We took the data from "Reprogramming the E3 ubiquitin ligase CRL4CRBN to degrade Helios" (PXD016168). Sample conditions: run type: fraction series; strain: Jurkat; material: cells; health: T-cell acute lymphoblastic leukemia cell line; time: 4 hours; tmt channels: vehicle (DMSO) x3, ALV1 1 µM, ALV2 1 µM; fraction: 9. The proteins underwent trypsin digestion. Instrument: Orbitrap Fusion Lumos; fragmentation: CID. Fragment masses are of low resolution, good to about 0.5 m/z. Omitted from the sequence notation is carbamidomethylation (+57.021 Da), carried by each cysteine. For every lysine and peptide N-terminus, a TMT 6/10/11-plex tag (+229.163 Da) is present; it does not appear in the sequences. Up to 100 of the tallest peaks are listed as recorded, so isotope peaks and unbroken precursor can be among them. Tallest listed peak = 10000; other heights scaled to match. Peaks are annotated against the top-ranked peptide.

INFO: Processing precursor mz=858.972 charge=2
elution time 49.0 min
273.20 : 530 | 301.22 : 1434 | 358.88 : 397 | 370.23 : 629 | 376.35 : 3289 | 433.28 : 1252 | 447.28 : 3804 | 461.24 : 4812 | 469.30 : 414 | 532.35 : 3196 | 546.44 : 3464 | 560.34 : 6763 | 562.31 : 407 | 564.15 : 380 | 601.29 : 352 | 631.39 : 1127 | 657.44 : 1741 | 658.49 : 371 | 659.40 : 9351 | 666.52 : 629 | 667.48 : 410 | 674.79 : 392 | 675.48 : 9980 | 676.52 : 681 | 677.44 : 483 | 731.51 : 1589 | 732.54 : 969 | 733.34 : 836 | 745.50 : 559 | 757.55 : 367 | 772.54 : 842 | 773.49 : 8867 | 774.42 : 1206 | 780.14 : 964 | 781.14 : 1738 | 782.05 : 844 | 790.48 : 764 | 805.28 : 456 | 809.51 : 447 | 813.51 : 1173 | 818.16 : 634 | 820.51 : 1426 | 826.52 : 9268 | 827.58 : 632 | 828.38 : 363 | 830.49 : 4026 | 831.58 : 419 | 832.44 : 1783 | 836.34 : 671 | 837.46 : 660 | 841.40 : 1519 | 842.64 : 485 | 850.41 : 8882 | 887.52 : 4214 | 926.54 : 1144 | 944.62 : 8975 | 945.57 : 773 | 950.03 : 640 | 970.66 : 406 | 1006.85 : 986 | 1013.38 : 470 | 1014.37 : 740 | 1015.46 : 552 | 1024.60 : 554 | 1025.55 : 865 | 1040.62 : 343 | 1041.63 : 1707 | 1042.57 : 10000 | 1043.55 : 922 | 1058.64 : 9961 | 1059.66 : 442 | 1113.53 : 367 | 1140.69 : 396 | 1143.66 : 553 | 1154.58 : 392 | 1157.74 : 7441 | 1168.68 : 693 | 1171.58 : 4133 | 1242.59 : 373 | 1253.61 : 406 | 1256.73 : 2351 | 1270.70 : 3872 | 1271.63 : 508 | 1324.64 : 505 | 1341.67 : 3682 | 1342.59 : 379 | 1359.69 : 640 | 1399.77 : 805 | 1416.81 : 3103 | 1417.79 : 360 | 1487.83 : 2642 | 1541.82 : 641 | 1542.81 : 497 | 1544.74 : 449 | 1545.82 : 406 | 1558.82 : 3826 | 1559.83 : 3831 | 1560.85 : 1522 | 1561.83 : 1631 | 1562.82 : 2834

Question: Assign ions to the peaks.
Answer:
376.35  y(1) +K
447.28  y(2) +A
546.44  y(3) +V
675.48  y(4) +E
790.48  y(5) +D
887.52  y(6) +P
944.62  y(7) +G
1058.64  y(8) +N
1157.74  y(9) +V
1256.73  y(10) +V
1416.81  y(11) +C
301.22  b(1) +A
461.24  b(2) +C
560.34  b(3) +V
659.40  b(4) +V
773.49  b(5) +N
830.49  b(6) +G
1042.57  b(8) +PD
1171.58  b(9) +E
1270.70  b(10) +V
1341.67  b(11) +A
657.44  y(4)-H2O
772.54  y(5)-H2O
926.54  y(7)-H2O
1040.62  y(8)-H2O
1041.63  y(8)-NH3
1140.69  y(9)-NH3
1399.77  y(11)-NH3
813.51  b(6)-NH3
1024.60  b(8)-H2O
1025.55  b(8)-NH3
1154.58  b(9)-NH3
1253.61  b(10)-NH3
1324.64  b(11)-NH3
273.20  a(1)
433.28  a(2)
532.35  a(3)
631.39  a(4)
745.50  a(5)
1143.66  a(9)
850.41  parent-H2O^2
676.52  y(4) M+1
774.42  b(5) M+1
831.58  b(6) M+1
945.57  y(7) M+1
1043.55  b(8) M+1
1059.66  y(8) M+1
1271.63  b(10) M+1
1342.59  b(11) M+1
1417.79  y(11) M+1

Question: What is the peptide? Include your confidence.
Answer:
1. ACVVNGPDEVAK (99%)

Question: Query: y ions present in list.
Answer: y1, y2, y3, y4, y5, y6, y7, y8, y9, y10 and y11.

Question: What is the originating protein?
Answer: Isoform 2 of F-box only protein 38 (FBXO38, Q6PIJ6-2), residues 802 to 813.

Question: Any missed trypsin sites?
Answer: Zero.